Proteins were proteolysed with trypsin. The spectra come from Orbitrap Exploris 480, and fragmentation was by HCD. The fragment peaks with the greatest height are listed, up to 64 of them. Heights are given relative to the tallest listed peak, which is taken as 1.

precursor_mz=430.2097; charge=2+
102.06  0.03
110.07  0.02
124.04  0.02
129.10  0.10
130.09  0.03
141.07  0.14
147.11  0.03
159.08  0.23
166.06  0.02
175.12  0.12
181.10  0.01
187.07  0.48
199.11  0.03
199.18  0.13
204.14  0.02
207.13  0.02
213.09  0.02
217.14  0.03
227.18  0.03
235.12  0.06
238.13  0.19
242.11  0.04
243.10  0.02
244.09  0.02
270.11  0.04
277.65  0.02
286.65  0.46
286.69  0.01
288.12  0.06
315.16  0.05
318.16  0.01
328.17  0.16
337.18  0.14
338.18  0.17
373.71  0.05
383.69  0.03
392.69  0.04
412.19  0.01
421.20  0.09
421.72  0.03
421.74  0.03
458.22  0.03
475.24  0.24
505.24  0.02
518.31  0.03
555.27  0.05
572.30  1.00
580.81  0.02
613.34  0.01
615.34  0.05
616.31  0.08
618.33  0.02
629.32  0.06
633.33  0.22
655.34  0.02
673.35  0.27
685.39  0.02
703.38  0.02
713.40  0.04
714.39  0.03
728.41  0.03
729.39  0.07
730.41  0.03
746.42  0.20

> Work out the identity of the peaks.
175.12: y1 +R; 338.18: y2 +Y; 475.24: y3 +H; 572.30: y4 +P; 286.65: y4²⁺; 673.35: y5 +T; 337.18: y5²⁺; 187.07: b2 +GE; 288.12: b3 +T; 458.22: y3-NH3; 555.27: y4-NH3; 655.34: y5-H2O; 328.17: y5-H2O²⁺; 392.69: y6-H2O²⁺; 270.11: b3-H2O; 159.08: a2; 181.10: TP-H2O internal; 199.11: TP internal; 207.13: PH-CO internal; 235.12: PH internal; 102.06: immonium E; 110.07: immonium H

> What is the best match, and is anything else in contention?
GETPHYR
Posterior probability: 99%
Competing matches: n/a
Looks chimeric with: LLDRTNK (2+, m/z 430.26): 147.11: y1; 227.18: b2; 518.31: y4; 633.33: y5; 713.40: b6; 746.42: y6